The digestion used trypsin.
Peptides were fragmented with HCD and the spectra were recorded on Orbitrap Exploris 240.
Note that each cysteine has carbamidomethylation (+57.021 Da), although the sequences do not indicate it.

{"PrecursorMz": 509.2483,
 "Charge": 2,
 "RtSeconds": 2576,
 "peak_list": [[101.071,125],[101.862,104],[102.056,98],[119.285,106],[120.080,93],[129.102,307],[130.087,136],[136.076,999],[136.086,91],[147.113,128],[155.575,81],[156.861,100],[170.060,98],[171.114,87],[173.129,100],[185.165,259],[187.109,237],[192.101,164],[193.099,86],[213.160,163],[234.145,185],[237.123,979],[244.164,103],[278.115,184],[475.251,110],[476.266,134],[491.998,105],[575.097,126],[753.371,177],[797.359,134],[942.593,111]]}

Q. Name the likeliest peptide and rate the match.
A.
1. TYNYLESK	very strong

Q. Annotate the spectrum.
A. y1 = 147.113 | y2 = 234.145 | y4 = 476.266 | y6 = 753.371 | y1-H2O = 129.102 | y1-NH3 = 130.087 | a2 = 237.123 | int. YN = 278.115 | imm. E = 102.056 | imm. Y = 136.076